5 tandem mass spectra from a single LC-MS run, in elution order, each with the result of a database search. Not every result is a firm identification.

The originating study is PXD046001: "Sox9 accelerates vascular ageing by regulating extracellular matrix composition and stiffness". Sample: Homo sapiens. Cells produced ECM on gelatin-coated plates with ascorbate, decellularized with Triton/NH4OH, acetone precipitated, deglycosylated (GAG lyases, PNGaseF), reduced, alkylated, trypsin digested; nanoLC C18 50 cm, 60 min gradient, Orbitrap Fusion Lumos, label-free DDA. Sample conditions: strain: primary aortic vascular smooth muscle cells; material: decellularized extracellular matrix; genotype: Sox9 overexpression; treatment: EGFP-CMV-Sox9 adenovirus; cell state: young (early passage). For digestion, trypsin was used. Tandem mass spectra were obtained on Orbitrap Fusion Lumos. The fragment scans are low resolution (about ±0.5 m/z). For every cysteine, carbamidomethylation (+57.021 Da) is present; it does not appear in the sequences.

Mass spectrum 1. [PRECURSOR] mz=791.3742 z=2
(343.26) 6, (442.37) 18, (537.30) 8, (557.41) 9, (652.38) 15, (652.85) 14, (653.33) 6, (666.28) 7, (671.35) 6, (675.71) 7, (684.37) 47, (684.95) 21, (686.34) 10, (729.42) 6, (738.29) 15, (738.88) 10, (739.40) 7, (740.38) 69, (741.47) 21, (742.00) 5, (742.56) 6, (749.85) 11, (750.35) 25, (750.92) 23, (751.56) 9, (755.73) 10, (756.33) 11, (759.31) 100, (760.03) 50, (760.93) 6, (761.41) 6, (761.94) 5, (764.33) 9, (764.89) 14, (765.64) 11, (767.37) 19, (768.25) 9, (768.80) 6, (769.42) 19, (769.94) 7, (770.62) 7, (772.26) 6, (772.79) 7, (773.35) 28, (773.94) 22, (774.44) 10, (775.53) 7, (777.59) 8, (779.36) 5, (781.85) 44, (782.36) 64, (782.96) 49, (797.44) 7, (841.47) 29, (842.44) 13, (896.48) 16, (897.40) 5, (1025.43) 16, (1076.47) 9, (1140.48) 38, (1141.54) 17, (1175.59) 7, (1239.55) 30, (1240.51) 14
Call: TLKVDEETENTM(ox)R
How sure: confident, 99%
Chemical formula: C63H108N18O27S | Matched intensity: 31% | Protein match: Collagen alpha-1(XII) chain (COL12A1, Q99715) | Protein's organism: Homo sapiens | Residues whose order the peaks leave open: T1-L2, N10-R13
Marked peaks:
343.26	b3
442.37	b4
537.30	y4
557.41	b5
666.28	y5
684.37	y11++
686.34	b6
750.35	y6-NH3
767.37	y6
768.25	y6 13C
782.36	p-H2O++
797.44	b7-H2O
896.48	y7
897.40	y7 13C
1025.43	y8
1140.48	y9
1239.55	y10
1240.51	y10 13C

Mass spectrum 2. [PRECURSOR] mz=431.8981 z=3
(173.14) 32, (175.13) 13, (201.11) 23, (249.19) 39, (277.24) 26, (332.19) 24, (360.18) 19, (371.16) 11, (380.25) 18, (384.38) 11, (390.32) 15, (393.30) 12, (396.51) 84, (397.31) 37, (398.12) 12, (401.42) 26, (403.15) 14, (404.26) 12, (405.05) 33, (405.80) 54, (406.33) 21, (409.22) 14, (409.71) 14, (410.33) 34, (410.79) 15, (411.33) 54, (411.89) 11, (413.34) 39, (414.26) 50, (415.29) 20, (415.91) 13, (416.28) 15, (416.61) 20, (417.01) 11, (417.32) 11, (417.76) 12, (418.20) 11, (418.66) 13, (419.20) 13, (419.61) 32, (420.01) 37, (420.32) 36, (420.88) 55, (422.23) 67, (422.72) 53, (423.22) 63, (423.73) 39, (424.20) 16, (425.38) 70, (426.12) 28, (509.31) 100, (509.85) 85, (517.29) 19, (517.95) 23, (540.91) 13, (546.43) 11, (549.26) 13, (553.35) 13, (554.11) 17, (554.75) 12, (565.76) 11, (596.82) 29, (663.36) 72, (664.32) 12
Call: TSVGSAKYVPER
How sure: confident, 99%
Chemical formula: C56H92N16O19 | Matched intensity: 14% | Protein match: AP-1 complex subunit mu-2 (AP1M2, Q9Y6Q5) | Protein's organism: Homo sapiens | Residues whose order the peaks leave open: V3-A6, Y8-E11
Marked peaks:
175.13	y1
396.51	y6++
426.12	p-H2O+++
553.35	y10++
596.82	y11++
663.36	y5
664.32	y5 13C

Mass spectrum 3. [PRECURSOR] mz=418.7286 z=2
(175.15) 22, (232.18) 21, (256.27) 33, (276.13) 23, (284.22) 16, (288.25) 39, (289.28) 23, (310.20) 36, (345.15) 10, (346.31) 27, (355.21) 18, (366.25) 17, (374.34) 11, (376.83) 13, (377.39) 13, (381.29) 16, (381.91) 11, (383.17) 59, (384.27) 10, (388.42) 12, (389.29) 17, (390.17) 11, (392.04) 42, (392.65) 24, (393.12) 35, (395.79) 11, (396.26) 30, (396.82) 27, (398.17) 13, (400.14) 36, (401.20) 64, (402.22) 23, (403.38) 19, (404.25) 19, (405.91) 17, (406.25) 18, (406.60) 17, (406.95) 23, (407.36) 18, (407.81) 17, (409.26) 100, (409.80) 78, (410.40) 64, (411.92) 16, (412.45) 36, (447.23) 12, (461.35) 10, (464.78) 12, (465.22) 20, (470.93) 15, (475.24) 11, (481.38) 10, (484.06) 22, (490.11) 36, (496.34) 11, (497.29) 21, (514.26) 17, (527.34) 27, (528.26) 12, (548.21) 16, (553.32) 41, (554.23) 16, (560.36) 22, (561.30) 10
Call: FGALTAEK
How sure: tentative, 50%
Marked peaks:
276.13	b3 or y2
389.29	b4
409.80	p-H2O++
490.11	b5

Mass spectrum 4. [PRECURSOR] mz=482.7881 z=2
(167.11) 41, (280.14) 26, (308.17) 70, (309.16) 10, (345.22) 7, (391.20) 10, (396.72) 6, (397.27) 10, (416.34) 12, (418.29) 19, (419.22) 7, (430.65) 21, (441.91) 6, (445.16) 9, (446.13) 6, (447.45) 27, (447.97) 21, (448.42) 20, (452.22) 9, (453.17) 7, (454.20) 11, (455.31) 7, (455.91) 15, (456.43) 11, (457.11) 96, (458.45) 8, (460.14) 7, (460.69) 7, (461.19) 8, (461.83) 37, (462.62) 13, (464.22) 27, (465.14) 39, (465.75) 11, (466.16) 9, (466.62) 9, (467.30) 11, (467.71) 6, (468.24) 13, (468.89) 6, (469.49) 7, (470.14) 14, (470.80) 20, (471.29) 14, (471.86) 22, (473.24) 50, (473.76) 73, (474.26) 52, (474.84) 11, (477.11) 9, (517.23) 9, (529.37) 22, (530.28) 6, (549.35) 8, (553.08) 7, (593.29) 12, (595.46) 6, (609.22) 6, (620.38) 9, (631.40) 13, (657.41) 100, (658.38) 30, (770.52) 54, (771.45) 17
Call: HGLKEPKR
How sure: leaning, 75%
Marked peaks:
167.11	a2
280.14	a3
308.17	b3
418.29	b4-H2O
473.76	p-H2O++
529.37	y4
530.28	y4 13C
657.41	y5
658.38	y5 13C
770.52	y6
771.45	y6 13C

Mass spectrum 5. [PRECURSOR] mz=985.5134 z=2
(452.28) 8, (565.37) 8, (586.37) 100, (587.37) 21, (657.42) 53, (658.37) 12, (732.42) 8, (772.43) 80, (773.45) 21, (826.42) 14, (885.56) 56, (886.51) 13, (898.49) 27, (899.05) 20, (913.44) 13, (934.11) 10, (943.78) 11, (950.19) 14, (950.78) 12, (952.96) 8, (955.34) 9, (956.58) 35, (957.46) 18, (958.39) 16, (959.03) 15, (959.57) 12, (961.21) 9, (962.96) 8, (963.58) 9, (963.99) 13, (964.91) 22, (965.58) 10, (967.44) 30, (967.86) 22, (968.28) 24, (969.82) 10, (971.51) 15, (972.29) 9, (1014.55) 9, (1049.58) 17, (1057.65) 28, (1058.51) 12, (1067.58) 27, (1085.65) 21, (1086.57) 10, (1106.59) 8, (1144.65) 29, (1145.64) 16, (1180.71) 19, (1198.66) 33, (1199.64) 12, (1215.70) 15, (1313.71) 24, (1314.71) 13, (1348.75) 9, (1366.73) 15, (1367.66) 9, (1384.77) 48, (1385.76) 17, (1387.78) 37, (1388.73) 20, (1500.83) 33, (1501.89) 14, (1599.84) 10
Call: GDTPVLDKGQGEVATIANGK
How sure: fairly confident, 90%
Chemical formula: C83H140N24O31 | Matched intensity: 36% | Protein match: C-Jun-amino-terminal kinase-interacting protein 3 (MAPK8IP3, Q9UPT6) | Protein's organism: Homo sapiens | Residues whose order the peaks leave open: G1-P4, D7-K8, G9-K20
Marked peaks:
452.28	b5-H2O
565.37	b6-H2O
586.37	y6-NH3
587.37	y6-NH3 13C
657.42	y7-NH3
658.37	y7-NH3 13C
826.42	b8
885.56	y9-NH3
886.51	y9-NH3 13C
1144.65	y12
1145.64	y12 13C
1180.71	b12-NH3
1387.78	y14
1388.73	y14 13C
1500.83	y15
1501.89	y15 13C
1599.84	y16